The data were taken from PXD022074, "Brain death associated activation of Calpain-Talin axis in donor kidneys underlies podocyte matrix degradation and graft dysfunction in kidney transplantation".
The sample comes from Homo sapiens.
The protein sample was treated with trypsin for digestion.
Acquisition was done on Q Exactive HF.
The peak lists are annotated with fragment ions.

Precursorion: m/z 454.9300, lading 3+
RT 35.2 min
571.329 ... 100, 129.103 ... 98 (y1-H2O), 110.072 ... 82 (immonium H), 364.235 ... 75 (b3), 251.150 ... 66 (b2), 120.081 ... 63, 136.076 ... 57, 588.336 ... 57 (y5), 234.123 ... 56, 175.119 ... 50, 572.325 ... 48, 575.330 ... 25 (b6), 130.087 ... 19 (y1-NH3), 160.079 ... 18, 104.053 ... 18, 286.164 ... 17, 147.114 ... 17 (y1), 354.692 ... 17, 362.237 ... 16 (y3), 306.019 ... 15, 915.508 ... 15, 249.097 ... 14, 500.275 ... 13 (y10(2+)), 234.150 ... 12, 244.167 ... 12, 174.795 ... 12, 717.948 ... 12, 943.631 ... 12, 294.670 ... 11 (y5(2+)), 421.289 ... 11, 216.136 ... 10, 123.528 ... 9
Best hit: IHIPGGLSPESKK
Confidence: 0.99
Mods: none
Intensity explained: 45%
Bond coverage: 6 of 12
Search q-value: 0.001
From protein: Selenocysteine-specific elongation factor (EEFSEC, P57772)
Order not shown by the fragments: I1-H2, P4-G6, L7-S8, P9-E10, S11-K12